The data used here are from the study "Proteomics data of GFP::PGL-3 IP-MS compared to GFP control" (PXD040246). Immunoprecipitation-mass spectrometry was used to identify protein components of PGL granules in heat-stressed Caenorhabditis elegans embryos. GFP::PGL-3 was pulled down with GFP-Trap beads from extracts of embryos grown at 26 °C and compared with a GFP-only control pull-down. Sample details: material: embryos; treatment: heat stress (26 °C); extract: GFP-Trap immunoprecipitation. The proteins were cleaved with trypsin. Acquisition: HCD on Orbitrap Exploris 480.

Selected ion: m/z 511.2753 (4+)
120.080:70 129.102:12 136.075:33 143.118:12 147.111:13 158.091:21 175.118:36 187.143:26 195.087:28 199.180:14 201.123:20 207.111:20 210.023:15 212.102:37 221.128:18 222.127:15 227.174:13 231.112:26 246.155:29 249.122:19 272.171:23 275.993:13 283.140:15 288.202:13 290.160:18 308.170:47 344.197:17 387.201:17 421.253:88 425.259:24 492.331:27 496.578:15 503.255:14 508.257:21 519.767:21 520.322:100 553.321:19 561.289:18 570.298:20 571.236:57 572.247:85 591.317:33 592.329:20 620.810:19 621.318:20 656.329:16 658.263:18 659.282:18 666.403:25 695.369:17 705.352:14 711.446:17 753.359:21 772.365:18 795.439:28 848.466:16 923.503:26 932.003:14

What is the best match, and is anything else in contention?
HGLLVPNATTDQELQHLR
P(correct): 99%
Alternative assignments: none in contention

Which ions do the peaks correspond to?
158.09 [y1-NH3], 175.12 [y1], 195.09 [b2], 199.18 [int LL-CO], 212.10 [int PN], 227.17 [int LL], 283.14 [int PNA], 288.20 [y2], 290.16 [b3-H2O], 308.17 [b3], 421.25 [b4], 425.26 [y3], 508.26 [y13+++], 519.77 [y8++], 520.32 [b5], 553.32 [y4], 561.29 [y9-H2O++], 570.30 [y9++], 620.81 [y10++], 656.33 [y11++], 666.40 [y5], 753.36 [y13-NH3++], 795.44 [y6], 923.50 [y7]

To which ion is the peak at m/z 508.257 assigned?
Ion y13+++ is the peak at m/z 508.257: the last 13 residues (PNATTDQELQHLR), charge 3+.

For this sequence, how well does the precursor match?
The error is +0.8 ppm relative to the theoretical m/z of 511.2749.

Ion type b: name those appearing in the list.
b2, b3, b4 and b5.

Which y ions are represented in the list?
y1, y2, y3, y4, y5, y6, y7, y8, y9, y10, y11 and y13.